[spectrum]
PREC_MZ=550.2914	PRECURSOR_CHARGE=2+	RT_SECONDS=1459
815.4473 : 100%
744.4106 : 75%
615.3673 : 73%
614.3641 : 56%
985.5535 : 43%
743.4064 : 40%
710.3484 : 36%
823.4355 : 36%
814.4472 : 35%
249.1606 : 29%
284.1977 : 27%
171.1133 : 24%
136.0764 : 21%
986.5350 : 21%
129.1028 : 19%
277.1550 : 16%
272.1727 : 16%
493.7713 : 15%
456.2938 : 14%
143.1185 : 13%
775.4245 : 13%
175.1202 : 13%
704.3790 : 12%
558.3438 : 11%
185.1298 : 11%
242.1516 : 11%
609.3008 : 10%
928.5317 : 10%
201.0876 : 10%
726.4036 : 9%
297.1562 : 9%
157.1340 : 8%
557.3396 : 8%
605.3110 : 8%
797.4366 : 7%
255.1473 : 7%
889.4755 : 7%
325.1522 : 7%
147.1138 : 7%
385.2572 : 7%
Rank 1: LYITAEYAR (prob. 90%)
Error: -2.5 ppm
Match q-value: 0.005
Precursor neutral mass: 1098.568 Da
What each peak is: 136.08 immonium Y, 175.12 y1, 249.16 a2, 277.16 b2, 609.30 y5, 710.35 y6, 823.44 y7

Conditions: The biological material was derived from Desulfofundulus sp. TPOSR. The sample: strain: TPOSR (DSM 110707); genome: GCF_011393055.1; material: cells; treatment: lactate (20 mM) as electron donor; time: mid-exponential phase. For digestion, trypsin was used. Acquisition: HCD on Orbitrap Exploris 480.